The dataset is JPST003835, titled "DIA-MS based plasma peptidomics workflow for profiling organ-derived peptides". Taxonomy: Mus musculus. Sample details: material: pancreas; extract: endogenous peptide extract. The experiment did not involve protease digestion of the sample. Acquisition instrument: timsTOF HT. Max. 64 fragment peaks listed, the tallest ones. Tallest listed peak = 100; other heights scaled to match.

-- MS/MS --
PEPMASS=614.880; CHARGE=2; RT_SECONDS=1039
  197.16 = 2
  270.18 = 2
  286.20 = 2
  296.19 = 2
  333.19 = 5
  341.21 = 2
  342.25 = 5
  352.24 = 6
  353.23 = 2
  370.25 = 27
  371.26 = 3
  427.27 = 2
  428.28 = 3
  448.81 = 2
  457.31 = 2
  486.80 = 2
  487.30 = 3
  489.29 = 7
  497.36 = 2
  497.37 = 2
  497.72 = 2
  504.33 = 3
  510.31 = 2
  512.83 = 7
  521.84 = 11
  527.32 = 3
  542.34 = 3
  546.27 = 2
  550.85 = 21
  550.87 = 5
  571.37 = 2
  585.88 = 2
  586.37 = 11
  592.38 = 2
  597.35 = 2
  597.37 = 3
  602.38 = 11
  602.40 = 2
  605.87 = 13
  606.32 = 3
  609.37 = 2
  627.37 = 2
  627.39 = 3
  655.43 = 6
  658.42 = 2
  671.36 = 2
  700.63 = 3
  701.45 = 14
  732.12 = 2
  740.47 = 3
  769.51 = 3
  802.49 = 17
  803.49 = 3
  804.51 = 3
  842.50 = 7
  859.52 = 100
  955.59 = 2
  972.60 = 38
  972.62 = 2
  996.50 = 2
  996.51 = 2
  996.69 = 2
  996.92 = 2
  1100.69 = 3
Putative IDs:
1) GAKLGTVIRKW | secure, 99%
Chemical formula: C57H97N17O13
Calculated mass: 1227.7452 Da
Bonds covered: 10 of 10
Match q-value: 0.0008
Residues whose order the peaks leave open: none
Fragment ions:
- y2 +KW, 333.19
- y3 +R, 489.29
- y4 +I, 602.38
- y5 +V, 701.45
- y6 +T, 802.49
- y7 +G, 859.52
- y8 +L, 972.60
- y8(2+), 486.80
- y9 +K, 1100.69
- y9(2+), 550.85
- y10(2+) +A, 586.37
- b4, 370.25
- b5 +G, 427.27
- b7 +TV, 627.39
- b8 +I, 740.47
- b10(2+) +RK, 512.83
- y8-NH3, 955.59
- y9-NH3(2+), 542.34
- b4-H2O, 352.24
- b6-H2O, 510.31
- b7-H2O, 609.37
- a4, 342.25
- precursor-H2O(2+), 605.87